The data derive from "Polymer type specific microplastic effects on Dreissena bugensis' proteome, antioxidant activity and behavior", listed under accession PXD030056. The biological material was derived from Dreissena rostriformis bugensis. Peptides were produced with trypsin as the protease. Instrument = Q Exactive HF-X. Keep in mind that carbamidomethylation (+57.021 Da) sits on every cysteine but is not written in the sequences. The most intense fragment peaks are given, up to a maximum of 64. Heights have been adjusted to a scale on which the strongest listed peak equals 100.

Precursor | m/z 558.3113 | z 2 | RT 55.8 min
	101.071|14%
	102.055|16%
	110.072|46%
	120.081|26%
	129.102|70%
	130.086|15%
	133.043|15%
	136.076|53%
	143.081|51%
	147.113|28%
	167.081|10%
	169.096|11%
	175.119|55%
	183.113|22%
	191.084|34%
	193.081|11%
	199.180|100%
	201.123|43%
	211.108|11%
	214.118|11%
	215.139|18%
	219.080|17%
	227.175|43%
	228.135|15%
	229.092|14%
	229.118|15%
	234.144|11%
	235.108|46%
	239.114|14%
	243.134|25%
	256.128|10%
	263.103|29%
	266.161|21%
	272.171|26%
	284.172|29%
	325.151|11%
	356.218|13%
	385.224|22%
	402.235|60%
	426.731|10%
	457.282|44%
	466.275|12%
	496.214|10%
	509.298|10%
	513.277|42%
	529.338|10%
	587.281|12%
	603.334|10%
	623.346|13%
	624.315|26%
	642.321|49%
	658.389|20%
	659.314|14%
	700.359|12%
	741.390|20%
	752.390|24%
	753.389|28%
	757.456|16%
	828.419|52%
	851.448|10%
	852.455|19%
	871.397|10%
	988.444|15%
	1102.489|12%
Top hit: SDRVEIQLR
Confidence: highly likely
Elemental formula: C46H82N16O16
Precursor mass error: -1.3 ppm
Intensity explained: 15%
Backbone bonds with an ion: 7 of 8
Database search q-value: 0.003
Measured neutral mass: 1114.608 Da
Fragment annotation: 175.119: y1, 828.419: b7, 457.282: y7(2+), 658.389: y5, 102.055: immonium E, 757.456: y6, 101.071: immonium Q, 700.359: b6, 587.281: b5